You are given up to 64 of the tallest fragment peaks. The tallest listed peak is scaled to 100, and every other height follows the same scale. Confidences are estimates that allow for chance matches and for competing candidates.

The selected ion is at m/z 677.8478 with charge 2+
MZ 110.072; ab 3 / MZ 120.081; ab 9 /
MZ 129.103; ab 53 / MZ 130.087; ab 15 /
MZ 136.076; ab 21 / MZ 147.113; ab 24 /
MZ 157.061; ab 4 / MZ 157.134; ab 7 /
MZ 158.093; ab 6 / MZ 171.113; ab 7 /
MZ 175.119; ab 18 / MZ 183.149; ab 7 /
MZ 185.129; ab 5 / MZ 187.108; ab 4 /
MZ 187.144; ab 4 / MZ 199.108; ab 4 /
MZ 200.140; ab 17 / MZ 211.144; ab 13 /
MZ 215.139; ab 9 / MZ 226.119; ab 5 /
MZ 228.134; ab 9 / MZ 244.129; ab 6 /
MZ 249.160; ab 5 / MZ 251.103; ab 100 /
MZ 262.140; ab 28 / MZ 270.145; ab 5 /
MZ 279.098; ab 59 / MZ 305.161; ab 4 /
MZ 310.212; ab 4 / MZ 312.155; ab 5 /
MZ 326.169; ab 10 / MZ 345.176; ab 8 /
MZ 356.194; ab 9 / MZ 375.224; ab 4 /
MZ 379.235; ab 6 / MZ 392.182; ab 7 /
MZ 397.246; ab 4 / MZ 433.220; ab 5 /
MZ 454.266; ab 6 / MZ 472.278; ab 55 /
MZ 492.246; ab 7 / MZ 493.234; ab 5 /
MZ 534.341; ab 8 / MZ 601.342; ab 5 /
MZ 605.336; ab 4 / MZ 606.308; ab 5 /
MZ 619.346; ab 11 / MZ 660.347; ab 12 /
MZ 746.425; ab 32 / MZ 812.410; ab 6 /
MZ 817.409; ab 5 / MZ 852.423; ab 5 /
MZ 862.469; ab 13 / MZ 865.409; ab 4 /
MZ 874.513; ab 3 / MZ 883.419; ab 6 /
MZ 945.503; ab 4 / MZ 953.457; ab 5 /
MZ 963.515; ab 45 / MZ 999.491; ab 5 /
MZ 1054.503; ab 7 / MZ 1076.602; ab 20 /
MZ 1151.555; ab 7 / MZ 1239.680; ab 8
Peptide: DYITDKFPLDK
Confidence: secure
Lower-ranked matches: n/a
Chemical formula: C63H95N13O20
Calculated mass: 1353.6816 Da
Share of listed intensity explained: 69%
Cleavages seen: 8 of 10
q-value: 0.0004
Order not shown by the fragments: D1-Y2, D5-K6
Fragment ions:
- 120.081: imm. F
- 129.103: y1-H2O
- 130.087: y1-NH3
- 136.076: imm. Y
- 147.113: y1
- 183.149: internal-PL-CO
- 187.144: internal-IT-CO
- 211.144: internal-PL
- 215.139: internal-IT
- 244.129: y2-H2O
- 251.103: a2
- 262.140: y2
- 279.098: b2
- 326.169: internal-PLD
- 345.176: internal-TDK
- 375.224: y3
- 392.182: b3
- 454.266: y4-H2O
- 472.278: y4
- 492.246: internal-TDKF
- 493.234: b4
- 619.346: y5
- 862.469: y7
- 865.409: b7-H2O
- 883.419: b7
- 945.503: y8-H2O
- 963.515: y8
- 1076.602: y9

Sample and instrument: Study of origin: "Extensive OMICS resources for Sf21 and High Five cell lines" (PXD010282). Species in the dataset: Spodoptera frugiperda and Trichoplusia ni. Sample details: strain: Sf21; material: cells; extract: tryptic peptides, high pH reversed-phase prefractionated; method: MaxQuant Andromeda peak list, HCD FTMS. enzyme=trypsin. Where isotope peaks gave a fragment's charge, it was converted to its singly charged m/z.